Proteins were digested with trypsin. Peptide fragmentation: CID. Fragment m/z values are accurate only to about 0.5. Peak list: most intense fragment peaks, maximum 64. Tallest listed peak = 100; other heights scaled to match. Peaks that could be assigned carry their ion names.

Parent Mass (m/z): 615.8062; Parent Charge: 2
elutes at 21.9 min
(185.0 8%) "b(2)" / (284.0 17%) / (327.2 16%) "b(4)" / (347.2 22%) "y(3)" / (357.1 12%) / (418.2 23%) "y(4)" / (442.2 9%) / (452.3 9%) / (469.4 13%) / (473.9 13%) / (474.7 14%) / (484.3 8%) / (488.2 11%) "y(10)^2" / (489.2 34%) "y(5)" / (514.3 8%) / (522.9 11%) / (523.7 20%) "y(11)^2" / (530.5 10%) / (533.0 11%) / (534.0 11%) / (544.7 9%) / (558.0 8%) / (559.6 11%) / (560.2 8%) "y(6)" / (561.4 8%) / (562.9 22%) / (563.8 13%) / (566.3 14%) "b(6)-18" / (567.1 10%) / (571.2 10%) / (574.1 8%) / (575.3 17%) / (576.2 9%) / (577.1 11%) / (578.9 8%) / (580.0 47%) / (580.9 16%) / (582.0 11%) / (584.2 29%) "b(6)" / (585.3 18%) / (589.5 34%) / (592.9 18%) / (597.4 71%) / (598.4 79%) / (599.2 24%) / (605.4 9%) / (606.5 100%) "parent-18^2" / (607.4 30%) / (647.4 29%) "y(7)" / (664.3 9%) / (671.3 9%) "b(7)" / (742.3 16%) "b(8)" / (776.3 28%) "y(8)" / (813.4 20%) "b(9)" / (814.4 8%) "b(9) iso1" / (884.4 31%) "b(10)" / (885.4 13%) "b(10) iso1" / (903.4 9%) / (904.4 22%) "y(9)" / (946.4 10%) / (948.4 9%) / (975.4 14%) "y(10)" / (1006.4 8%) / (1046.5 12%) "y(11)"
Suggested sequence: ALAAQESAAAN[Deamidated]GR, probable
Chemical formula: C49H83N17O20
Monoisotopic mass: 1229.6000 Da
Neutral mass: 1229.598 Da
Residues the ladder does not order: A1-L2, N11-R13